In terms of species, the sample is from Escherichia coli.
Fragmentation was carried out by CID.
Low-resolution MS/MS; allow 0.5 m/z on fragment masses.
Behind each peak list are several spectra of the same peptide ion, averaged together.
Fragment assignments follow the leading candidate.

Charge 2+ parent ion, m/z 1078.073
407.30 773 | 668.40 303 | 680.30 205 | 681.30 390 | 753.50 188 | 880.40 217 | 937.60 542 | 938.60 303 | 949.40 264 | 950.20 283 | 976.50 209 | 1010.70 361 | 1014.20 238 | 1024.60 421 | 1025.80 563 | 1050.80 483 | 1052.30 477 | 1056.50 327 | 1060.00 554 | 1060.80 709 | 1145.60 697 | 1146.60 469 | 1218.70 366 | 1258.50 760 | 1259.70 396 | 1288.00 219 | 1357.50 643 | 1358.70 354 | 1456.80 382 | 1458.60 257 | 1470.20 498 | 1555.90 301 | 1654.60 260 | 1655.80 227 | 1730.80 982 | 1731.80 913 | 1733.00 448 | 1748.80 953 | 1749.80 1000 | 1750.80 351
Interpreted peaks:
mz,ion
407.30,y3 +PYK
680.30,y6 +SAD
937.60,y9 +SGL
1145.60,y11 +AH
1258.50,y12 +L
1357.50,y13 +V
1456.80,y14 +V
1555.90,y15 +V
1654.60,y16 +V
949.40,y19^2 +GAD
1010.70,b10
1218.70,b12 +AH
1748.80,b18
681.30,b7-18
880.40,b9-17
938.60,y9 13C
1146.60,y11 13C
1259.70,y12 13C
1358.70,y13 13C
1749.80,b18 13C
Proposed sequence: EKGADVVVVLAHSGLSADPYK
Match confidence: near certain
Mods: none | Chemical formula: C96H155N25O31 | Bond coverage: 10 of 20 | Protein: 2',3'-cyclic-nucleotide 2'-phosphodiesterase/3'-nucleotidase (cpdB, P08331) | Protein positions: 214-234 | Taxon: Escherichia coli | Residues the ladder does not order: E1-K2, G3-D5, A11-H12, S13-L15, S16-D18, P19-K21